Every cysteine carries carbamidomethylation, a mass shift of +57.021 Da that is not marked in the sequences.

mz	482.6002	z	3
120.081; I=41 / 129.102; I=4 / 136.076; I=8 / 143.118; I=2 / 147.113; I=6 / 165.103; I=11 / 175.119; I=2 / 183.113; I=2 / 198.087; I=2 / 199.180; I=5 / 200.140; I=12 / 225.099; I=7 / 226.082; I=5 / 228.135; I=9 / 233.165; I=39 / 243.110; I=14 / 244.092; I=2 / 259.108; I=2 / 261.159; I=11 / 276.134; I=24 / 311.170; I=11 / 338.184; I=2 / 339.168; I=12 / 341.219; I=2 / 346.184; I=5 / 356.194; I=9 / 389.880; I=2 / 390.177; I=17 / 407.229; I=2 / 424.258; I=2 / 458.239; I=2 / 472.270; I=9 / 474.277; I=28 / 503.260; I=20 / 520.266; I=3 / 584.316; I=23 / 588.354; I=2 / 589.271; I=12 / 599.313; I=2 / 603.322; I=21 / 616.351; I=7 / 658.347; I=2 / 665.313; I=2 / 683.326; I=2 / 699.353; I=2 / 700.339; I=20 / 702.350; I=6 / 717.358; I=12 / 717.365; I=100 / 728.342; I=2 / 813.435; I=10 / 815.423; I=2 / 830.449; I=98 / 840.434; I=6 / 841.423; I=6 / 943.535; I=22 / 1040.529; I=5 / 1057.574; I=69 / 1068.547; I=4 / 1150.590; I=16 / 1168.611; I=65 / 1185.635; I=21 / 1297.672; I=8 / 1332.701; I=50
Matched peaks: 120.081 (immonium F) | 129.102 (y_1-H2O) | 147.113 (y_1) | 200.140 (int. NI-CO) | 226.082 (int. NE-H2O) | 228.135 (int. NI) | 233.165 (a_2) | 243.110 (int. QN) | 244.092 (int. NE) | 261.159 (b_2) | 276.134 (int. FQ) | 341.219 (int. NII) | 356.194 (int. QNI) | 390.177 (int. FQN) | 472.270 (y_8^2) | 474.277 (y_4) | 503.260 (b_4) | 584.316 (y_10-H2O^2) | 588.354 (a_5) | 599.313 (b_5-NH3) | 603.322 (y_5) | 616.351 (b_5) | 658.347 (y_11-NH3^2) | 699.353 (y_6-H2O) | 700.339 (y_6-NH3) | 717.365 (y_6) | 830.449 (y_7) | 943.535 (y_8) | 1057.574 (y_9) | 1168.611 (y_10-NH3) | 1185.635 (y_10) | 1332.701 (y_11)
Interpretation: IFQNIINEGNRK
Reliability: 99%
Modified residues: none
Monoisotopic mass: 1444.7787 Da
Precursor error: +0.1 ppm
Bond coverage: 9 of 11
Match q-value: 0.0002
Protein match: Ras GTPase-activating-like protein IQGAP1 (LOC113496366, A0A7E5VSN3)
Precursor neutral mass: 1444.779 Da
Order not shown by the fragments: G9-R11

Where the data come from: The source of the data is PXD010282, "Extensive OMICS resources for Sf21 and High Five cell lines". The study's record names Spodoptera frugiperda and Trichoplusia ni. Conditions of this sample: strain: High Five; material: cells; extract: tryptic peptides, high pH reversed-phase prefractionated; method: MaxQuant Andromeda peak list, HCD FTMS. Digestion: trypsin. Fragments with a clear isotope pattern were recalculated as singly charged ions.